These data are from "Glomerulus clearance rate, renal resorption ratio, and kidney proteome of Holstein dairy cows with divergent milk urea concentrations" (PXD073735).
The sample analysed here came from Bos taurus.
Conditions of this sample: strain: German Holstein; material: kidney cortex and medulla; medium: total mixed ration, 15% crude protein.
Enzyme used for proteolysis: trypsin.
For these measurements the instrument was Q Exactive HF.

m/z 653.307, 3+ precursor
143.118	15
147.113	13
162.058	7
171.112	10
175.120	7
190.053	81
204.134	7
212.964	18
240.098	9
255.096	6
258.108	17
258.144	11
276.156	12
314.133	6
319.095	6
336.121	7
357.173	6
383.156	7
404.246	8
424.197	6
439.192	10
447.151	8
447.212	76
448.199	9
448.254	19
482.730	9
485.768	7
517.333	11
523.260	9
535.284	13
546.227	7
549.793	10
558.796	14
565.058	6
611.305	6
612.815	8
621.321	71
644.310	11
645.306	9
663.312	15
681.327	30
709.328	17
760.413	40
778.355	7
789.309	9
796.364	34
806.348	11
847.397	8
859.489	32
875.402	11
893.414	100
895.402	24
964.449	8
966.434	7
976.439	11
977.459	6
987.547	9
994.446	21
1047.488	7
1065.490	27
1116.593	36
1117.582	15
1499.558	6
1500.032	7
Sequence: VASGAHSAPSEAPSC(pam)SPFGK
ID confidence: secure, 99%
Modifications: propionamide on C15
Calculated monoisotopic mass: 1956.9000 Da
Explained intensity: 45%
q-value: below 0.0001
From protein: 55 kDa erythrocyte membrane protein (MPP1, Q17QN6)
Organism: Bos taurus
Order taken from the database: V1-A2, G4-H6, S7-A8, P9-E11, P17-F18
Ions assigned: 143.118 a2 | 147.113 y1 | 171.112 b2 | 204.134 y2 | 258.144 b3 | 314.133 internal-PSE | 447.212 y8^2+ | 448.254 y4 | 482.730 y9^2+ | 523.260 b6 | 535.284 y5 | 663.312 b8-H2O | 681.327 b8 | 709.328 y6 | 778.355 y7-H2O | 796.364 y7 | 847.397 b10-H2O | 875.402 y8-H2O | 893.414 y8 | 964.449 y9 | 976.439 b11-H2O | 994.446 b11 | 1047.488 b12-H2O | 1065.490 b12